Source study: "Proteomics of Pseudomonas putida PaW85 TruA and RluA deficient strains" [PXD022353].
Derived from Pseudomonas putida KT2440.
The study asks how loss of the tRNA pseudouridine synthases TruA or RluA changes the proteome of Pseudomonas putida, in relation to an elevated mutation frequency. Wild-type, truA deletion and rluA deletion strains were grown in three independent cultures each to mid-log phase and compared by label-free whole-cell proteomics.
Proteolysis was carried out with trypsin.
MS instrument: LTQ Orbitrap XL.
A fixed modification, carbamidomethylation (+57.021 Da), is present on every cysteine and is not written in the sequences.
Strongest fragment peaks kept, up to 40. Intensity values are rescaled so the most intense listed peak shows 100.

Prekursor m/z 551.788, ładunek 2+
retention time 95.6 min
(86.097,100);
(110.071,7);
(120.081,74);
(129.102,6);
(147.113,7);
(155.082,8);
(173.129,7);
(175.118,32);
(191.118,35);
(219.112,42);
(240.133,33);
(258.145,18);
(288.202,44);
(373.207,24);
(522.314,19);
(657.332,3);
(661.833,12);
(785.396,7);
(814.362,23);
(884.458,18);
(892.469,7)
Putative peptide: FAVQFHPEK (99%)
Mods: none
Theoretical neutral mass: 1101.5607 Da
Matched intensity: 46%
Cleavages seen: 5 of 8
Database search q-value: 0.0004
Order not shown by the fragments: F1-A2, F5-H6, P7-E8
Peaks accounted for:
- 110.07: imm. H
- 120.08: imm. F
- 129.10: y1-H2O
- 147.11: y1
- 191.12: a2
- 219.11: b2
- 258.15: y2-H2O
- 373.21: y3
- 657.33: y5
- 785.40: y6
- 884.46: y7